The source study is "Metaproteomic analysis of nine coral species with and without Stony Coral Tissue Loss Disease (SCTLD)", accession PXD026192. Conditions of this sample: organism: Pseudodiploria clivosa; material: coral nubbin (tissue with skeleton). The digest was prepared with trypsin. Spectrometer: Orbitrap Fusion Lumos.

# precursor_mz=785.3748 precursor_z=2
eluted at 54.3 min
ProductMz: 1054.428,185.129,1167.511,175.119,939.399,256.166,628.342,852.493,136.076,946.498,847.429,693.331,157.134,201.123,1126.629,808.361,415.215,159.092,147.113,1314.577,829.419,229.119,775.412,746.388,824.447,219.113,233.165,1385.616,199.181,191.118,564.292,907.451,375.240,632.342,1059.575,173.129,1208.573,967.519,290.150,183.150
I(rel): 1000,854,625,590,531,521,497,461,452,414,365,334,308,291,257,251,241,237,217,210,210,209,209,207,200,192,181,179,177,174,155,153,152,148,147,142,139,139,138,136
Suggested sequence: LAAFLDMDENQFR - 0.99
Modifications: none; Precursor neutral mass: 1568.735 Da
Fragment annotation: y1 175.119, y4 564.292, y5 693.331, y6 808.361, y7 939.399, y8 1054.428, y9 1167.511, y10 1314.577, y11 1385.616, b2 185.129, b3 256.166, a2 157.134, int AF-CO 191.118, int LD-CO 201.123, int AF 219.113, int LD 229.119, int AAF 290.150